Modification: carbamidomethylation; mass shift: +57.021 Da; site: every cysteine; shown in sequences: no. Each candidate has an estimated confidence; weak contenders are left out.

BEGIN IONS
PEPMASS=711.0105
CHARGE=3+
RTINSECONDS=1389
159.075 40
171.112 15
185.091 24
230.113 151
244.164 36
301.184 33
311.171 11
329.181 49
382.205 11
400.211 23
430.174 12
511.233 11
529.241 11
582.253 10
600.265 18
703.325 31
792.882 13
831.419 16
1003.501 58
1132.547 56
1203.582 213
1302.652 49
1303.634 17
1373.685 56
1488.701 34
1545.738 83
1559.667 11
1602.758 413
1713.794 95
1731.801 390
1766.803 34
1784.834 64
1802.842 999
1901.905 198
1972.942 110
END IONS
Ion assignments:
y2 +PK: 244.164
y7: 703.325
y8 +K: 831.419
y10 +TA: 1003.501
y11 +E: 1132.547
y12 +A: 1203.582
y13 +V: 1302.652
y14 +A: 1373.685
y15 +D: 1488.701
y16 +G: 1545.738
y17 +G: 1602.758
y18 +E: 1731.801
y19 +A: 1802.842
y20 +V: 1901.905
y21 +A: 1972.942
b2 +SA: 159.075
b3 +A: 230.113
b4 +V: 329.181
y17-H2O 2+: 792.882
y18-H2O: 1713.794
y19-H2O: 1784.834
b4-H2O: 311.171
b5-H2O: 382.205
a4: 301.184
int. AV: 171.112
int. SP: 185.091
Best hit: SAAVAEGGDAVAETAKGEEGSPK
Estimated confidence: 99%
Modified residues: none
Chemical formula: C87H143N25O37
Calculated mass: 2130.0077 Da
Precursor mass error: +0.9 ppm
Cleavages seen: 15 of 22
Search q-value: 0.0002
Protein: A-kinase anchor protein 200 (Akap200, Q9VLL3)
Taxon: Drosophila melanogaster
Observed mass: 2130.010 Da

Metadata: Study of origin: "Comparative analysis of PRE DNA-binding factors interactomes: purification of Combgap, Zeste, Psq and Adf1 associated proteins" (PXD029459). Organism: Drosophila melanogaster. The sample: strain: S2 cells; material: nuclear extract; extract: immunoprecipitation eluate. The digestion used trypsin. The mass spectrometer used for acquisition was Orbitrap Fusion Lumos.